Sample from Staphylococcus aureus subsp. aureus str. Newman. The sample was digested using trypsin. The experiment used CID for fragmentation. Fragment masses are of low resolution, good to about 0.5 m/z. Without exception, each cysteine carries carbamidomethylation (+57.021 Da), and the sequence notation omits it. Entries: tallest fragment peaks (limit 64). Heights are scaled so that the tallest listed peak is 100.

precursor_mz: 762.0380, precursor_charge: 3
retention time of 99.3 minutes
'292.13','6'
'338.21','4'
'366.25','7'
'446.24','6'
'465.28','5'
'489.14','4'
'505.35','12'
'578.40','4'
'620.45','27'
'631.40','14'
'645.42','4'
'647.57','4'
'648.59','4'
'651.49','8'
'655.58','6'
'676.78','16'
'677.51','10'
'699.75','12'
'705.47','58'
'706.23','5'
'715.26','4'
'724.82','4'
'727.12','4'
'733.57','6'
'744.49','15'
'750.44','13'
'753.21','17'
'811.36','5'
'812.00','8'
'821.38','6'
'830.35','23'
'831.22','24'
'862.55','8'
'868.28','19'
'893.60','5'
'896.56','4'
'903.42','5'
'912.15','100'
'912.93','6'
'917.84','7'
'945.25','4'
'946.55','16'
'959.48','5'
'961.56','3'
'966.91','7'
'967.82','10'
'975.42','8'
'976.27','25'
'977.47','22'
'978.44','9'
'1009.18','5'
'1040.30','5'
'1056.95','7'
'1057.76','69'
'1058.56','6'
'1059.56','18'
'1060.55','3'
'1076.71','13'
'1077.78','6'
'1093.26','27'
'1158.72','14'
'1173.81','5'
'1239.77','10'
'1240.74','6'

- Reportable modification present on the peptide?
  Yes. To report: a heavy SILAC label on K17.

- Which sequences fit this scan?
  VAYQYETQYNLHDVYEK[Label:13C(6)15N(2)]L
Estimated probability: 0.99

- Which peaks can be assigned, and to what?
  y14^2+: 912.15
y16^2+: 1057.76
y16^3+: 705.47
y17^2+: 1093.26
y15^2+: 976.27
y13^2+: 830.35
y10^2+: 651.49
b16^2+: 1009.18